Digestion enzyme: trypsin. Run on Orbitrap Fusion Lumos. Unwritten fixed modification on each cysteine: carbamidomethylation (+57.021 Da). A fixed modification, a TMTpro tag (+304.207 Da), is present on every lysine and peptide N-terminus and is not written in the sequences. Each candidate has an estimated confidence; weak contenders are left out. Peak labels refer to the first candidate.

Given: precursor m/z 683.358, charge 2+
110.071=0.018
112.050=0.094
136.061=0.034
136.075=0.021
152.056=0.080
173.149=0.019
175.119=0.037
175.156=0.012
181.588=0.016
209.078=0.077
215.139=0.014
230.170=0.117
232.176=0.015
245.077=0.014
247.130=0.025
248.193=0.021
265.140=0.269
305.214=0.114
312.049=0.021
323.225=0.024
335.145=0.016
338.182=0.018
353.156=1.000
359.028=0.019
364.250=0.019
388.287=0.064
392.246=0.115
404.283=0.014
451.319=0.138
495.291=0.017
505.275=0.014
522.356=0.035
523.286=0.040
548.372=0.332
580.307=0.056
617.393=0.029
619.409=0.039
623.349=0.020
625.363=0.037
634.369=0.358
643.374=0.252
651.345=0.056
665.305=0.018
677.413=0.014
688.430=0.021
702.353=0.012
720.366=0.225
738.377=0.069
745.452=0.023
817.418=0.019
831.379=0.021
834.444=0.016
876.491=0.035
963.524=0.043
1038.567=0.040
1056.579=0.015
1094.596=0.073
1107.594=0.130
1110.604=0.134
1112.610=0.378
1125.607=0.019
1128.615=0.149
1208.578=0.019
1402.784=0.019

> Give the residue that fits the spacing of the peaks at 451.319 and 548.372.
Subtraction gives 97.053, which matches the residue mass of proline (P) (97.053).

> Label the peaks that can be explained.
451.319 y1
548.372 y2
392.246 b1
523.286 b2
580.307 b3
651.345 b4
617.393 y3-H3PO4
688.430 y4-H3PO4
745.452 y5-H3PO4
876.491 y6-H3PO4
505.275 b2-H2O
720.366 b5-H3PO4
817.418 b6-H3PO4
364.250 a1
495.291 a2
623.349 a4
634.369 p-H3PO4 2+
305.214 cleaved tag

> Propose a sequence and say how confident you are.
SMGAS[+79.9663]PK (secure, 99%)

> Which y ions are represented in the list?
y1 and y2.

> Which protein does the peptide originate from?
E3 ubiquitin-protein ligase HECW2 (Hecw2, Q6I6G8), residues 439 to 445.

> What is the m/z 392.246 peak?
m/z 392.246 is due to b1, that is, the first residue (S), charge 1+.

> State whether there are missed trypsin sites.
Zero.